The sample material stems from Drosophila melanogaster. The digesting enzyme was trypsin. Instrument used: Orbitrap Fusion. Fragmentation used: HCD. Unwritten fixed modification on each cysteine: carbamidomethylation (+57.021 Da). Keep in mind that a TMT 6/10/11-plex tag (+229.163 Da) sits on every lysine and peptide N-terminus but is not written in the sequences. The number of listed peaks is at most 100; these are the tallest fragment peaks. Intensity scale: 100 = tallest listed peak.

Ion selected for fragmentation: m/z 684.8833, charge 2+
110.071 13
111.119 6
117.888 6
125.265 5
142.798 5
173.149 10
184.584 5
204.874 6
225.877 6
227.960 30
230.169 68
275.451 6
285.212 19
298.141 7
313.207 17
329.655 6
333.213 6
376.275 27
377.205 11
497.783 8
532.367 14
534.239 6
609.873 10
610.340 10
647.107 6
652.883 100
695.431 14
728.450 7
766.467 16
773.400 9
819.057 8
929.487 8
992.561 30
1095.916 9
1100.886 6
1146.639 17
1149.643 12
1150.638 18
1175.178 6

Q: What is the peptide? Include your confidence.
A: M(ox)PEAYGVK
Match confidence: confident

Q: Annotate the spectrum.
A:
precursor-CH4SO 2+: 652.883
intact tag: 230.169
y7: 992.561
y1: 376.275
y5: 766.467
y4: 695.431
y3: 532.367
b1: 377.205
b4-CH4SO: 610.340
b5-CH4SO: 773.400

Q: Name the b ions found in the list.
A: b1.

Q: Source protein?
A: rRNA-processing protein FCF1 homolog (Bka, Q9VL75), residues 192 to 199.

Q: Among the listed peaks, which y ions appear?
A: y1, y3, y4, y5 and y7.

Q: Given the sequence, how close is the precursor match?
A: Against the calculated m/z of 684.8835, the error is -0.3 ppm.